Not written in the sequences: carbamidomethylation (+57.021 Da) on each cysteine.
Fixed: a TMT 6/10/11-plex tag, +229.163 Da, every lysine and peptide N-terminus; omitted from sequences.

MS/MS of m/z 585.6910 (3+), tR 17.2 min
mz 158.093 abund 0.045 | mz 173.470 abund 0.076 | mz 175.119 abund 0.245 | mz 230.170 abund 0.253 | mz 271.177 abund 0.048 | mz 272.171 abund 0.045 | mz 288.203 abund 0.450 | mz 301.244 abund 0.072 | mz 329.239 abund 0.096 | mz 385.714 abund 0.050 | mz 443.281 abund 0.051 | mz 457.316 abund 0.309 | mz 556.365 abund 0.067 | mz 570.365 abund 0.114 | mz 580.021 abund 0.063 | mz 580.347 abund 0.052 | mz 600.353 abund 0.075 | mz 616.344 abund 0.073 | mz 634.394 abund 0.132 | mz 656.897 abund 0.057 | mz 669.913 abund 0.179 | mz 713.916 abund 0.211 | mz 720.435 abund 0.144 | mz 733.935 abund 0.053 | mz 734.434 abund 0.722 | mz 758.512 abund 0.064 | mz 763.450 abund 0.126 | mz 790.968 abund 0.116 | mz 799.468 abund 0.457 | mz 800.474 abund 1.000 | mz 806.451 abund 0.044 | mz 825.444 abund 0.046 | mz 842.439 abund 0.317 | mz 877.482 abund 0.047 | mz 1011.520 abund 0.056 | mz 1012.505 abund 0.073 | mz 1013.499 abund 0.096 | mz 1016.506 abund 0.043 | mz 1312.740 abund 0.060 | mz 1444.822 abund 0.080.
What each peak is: y1-17 158.093 | y1 175.119 | whole tag 230.170 | y2-17 271.177 | y2 288.203 | a1 301.244 | b1 329.239 | b2 443.281 | b4^2 457.316 | b3 556.365 | b6^2 570.365 | parent-17^3 580.021 | y8^2 600.353 | y5 616.344 | b7^2 634.394 | y9^2 656.897 | b8^2 669.913 | y10^2 713.916 | b9^2 734.434 | y7 842.439
Hits:
- VNIKPEQAELR (99%)
Mass error: +3.2 ppm
Explained intensity: 57%
Cleavages seen: 9 of 10
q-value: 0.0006
Precursor neutral mass: 1754.051 Da

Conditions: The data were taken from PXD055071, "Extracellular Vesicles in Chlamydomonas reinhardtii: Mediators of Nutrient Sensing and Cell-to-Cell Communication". The sample was taken from Chlamydomonas reinhardtii. Recorded for this sample: material: extracellular vesicles from culture medium. Cleavage enzyme: trypsin. The instrument was Orbitrap Fusion, and the fragmentation method was HCD.